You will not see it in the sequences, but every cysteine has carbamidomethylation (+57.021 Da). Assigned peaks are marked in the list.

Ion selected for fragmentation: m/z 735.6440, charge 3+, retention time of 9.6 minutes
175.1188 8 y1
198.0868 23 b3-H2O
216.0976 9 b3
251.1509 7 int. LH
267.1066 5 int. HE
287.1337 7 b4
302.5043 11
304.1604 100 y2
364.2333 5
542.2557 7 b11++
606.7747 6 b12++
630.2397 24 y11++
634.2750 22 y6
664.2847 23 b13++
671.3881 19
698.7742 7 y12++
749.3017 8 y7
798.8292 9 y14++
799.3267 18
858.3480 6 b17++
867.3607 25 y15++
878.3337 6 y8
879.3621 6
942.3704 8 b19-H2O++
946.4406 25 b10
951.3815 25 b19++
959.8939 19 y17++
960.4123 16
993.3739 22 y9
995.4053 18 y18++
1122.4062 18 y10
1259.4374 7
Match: GSAAGQHSLHHEDEDSGADER (firm)
Calculated mass: 2203.9115 Da
Error: -0.6 ppm
Matched intensity: 84%
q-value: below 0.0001
Measured neutral mass: 2203.910 Da

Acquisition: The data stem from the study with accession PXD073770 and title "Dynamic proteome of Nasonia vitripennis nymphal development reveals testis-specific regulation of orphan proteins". Taxon: Nasonia vitripennis. Protein cleavage by trypsin. Data acquired on Q Exactive HF.